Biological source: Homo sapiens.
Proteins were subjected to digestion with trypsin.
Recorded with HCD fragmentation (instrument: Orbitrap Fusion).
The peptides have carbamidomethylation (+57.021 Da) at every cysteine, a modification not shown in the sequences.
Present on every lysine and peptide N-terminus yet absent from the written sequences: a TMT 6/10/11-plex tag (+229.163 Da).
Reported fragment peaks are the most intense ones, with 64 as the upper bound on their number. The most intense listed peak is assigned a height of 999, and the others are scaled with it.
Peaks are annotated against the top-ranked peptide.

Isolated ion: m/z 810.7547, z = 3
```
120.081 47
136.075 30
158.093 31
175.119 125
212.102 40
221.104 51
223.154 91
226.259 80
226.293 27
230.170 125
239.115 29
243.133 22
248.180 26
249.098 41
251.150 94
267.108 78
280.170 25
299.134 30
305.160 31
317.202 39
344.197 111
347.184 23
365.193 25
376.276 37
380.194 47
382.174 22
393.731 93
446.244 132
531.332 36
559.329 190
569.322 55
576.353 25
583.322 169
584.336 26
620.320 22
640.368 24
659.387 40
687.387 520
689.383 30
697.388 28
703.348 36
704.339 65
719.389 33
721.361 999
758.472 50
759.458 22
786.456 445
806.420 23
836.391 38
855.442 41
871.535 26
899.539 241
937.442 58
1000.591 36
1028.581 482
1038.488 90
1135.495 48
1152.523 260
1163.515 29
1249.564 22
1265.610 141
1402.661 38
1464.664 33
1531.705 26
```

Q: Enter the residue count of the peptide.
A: The peptide has 19 residues.

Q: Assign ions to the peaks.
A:
175.119 → y1 +R
721.361 → y6
836.391 → y7 +D
937.442 → y8 +T
1038.488 → y9 +T
1152.523 → y10 +N
1265.610 → y11 +L
1402.661 → y12 +H
1531.705 → y13 +E
317.202 → b1 +S
446.244 → b2 +E
559.329 → b3 +I
687.387 → b4 +Q
786.456 → b5 +V
899.539 → b6 +L
1028.581 → b7 +E
583.322 → b8++ +H
855.442 → b13++
158.093 → y1-NH3
305.160 → y2-NH3
703.348 → y6-H2O
704.339 → y6-NH3
1135.495 → y10-NH3
531.332 → a3
659.387 → a4
1000.591 → a7
212.102 → internal PN
223.154 → internal HL-CO
239.115 → internal EH-CO
243.133 → internal EI
249.098 → internal EH-H2O
251.150 → internal HL
267.108 → internal EH
299.134 → internal PNS
365.193 → internal HLN
380.194 → internal LEH
120.081 → immonium F
230.170 → cleaved tag

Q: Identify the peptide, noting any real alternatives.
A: SEIQVLEHLNTTDPNSTFR
Estimated confidence: 0.99
Other candidates: none found

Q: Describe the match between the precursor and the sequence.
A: Error in ppm: +1.4 (calculated m/z 810.7536).